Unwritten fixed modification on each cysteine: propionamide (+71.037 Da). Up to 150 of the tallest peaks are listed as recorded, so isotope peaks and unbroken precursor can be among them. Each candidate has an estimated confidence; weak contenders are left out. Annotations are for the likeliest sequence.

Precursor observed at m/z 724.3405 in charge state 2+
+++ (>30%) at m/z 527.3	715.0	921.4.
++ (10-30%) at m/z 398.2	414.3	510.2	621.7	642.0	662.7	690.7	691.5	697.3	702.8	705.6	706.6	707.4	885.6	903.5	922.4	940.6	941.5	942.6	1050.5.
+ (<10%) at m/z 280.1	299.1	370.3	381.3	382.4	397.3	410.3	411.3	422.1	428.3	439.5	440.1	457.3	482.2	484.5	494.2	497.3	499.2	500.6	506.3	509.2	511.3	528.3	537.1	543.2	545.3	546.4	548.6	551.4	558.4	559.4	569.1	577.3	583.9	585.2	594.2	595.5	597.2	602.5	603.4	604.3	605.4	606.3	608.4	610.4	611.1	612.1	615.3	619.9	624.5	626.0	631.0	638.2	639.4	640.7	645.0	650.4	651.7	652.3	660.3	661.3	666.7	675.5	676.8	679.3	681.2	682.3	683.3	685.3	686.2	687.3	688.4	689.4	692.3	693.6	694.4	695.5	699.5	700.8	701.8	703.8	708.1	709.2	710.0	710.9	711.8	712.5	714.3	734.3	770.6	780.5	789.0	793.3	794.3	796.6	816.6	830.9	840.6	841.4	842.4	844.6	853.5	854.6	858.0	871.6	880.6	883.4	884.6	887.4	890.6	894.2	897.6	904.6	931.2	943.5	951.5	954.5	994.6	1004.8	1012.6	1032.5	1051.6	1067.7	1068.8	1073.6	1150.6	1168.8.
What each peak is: y2 = 280.1, y4 = 494.2, y5 = 551.4, y6 = 652.3, y9 = 921.4, y10 = 1050.5, b4 = 398.2, b5 = 527.3, b6 = 624.5, b10 = 954.5, b11 = 1067.7, b5-NH3 = 510.2, b12-H2O = 1150.6, a5 = 499.2, precursor-H2O 2+ = 715.0, b5-NH3 isotope = 511.3, b5 isotope = 528.3, y9 isotope = 922.4, y10 isotope = 1051.6
Ranking:
1) ALNVEPDGTGLTCS	0.99
Modifications: only the fixed ones
Molecular formula: C59H98N16O24S
Calculated mass: 1446.6661 Da
Precursor error: +0.3 ppm
Share of listed intensity explained: 29%
Cleavages seen: 8 of 13
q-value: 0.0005
Stretches of unproven order: A1-V4, D7-G8, C13-S14

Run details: The material is from Homo sapiens. Sample conditions: material: neurons. Enzymatic digestion was performed using trypsin. Instrument used: LTQ Orbitrap Velos. Fragmentation used: CID. The fragment scans are low resolution (about ±0.5 m/z).